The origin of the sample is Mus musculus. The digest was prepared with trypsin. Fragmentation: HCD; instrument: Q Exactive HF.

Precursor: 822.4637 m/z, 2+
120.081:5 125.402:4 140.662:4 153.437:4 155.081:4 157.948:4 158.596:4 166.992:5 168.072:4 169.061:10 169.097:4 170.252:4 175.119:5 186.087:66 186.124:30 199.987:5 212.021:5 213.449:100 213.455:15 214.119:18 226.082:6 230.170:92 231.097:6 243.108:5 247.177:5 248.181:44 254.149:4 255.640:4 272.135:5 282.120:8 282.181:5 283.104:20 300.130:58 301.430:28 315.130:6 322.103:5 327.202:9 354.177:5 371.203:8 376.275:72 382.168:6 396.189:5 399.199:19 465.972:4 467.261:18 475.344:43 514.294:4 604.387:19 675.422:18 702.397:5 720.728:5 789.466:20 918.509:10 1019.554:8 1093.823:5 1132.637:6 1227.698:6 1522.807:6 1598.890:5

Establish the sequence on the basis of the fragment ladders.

The neutral mass of the precursor (m/z 822.4637, 2+) is 1642.913 Da.

In the y series, reading runs from the C-terminus and begins at water plus a proton (19.018):
y1 376.275: +357.257 = K(+229.16)
y2 475.344: +99.069 = V
y3 604.387: +129.043 = E
y4 675.422: +71.035 = A
y5 789.466: +114.044 = N
y6 918.509: +129.043 = E
y7 1019.554: +101.045 = T
y8 1132.637: +113.083 = L/I
MH+ minus the last y ion: 511.28 = an unresolved gap

The b series is read from the N-terminus and starts from a proton (1.007):
b2 186.087: +185.080 = a gap that could be A + N, or G + Q
b3 300.130: +114.043 = N
b4 399.199: +99.069 = V

Across the two ladders, b 399.199 to the complement of y 1132.637: 113.09 = L/I

Putting the steps together: {185.080}NVLLTENAEVK[TMT6plex]. This is not a full sequence. Leu and Ile weigh the same, so both are written L.

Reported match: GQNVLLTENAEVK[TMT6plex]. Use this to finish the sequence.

GQ weighs 185.080, for the gap of 185.080.
Whole peptide: calculated 1642.909 Da, measured 1642.913.

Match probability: 99%
Assignments:
169.06  b2-17
186.09  b2
186.12  internal NV-28
214.12  internal NV
230.17  whole tag
231.10  internal TE
243.11  internal QN
272.14  a3
282.12  b3-18
283.10  b3-17
300.13  b3
315.13  internal ENA
327.20  internal NVL
371.20  a4
376.28  y1
382.17  b4-17
399.20  b4
475.34  y2
604.39  y3
675.42  y4
789.47  y5
918.51  y6
1019.55  y7
1132.64  y8